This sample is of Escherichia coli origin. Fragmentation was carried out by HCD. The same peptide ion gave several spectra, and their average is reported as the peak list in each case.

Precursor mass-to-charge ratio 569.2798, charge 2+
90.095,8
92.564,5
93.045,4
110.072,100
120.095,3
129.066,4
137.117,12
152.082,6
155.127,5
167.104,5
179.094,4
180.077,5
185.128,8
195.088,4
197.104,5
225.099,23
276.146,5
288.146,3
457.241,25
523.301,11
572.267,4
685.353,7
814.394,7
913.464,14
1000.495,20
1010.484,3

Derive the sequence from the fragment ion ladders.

The precursor is at m/z 569.2798, its charge is 2+, and its neutral mass is 1136.545 Da.

Take water plus a proton (19.018) as the start and read the y series from the C-terminus:
y1 185.128: +166.110 = R(+10.01)
y 457.241: +272.113 = residues left unassigned
y 572.267: +115.026 = D
y 685.353: +113.086 = L/I
y 814.394: +129.041 = E
y 913.464: +99.070 = V
y 1000.495: +87.031 = S
The last y ion falls 137.06 short of MH+, which corresponds to H

These singly charged ions give only part of the sequence: HSVELD{272.113}R(+10.01). Mass does not tell L from I, so L stands for either.

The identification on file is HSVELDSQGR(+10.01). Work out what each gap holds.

Gap 272.113 -> SQG (272.112)
Its calculated mass is 1136.545 Da, and the precursor gives 1136.545.

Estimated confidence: very high, 99%
Peak labels: Imm-H 110.072, y1 185.128, a2 197.104, b2 225.099, y4 457.241, y5 572.267, y6 685.353, y7 814.394, y8 913.464, y9 1000.495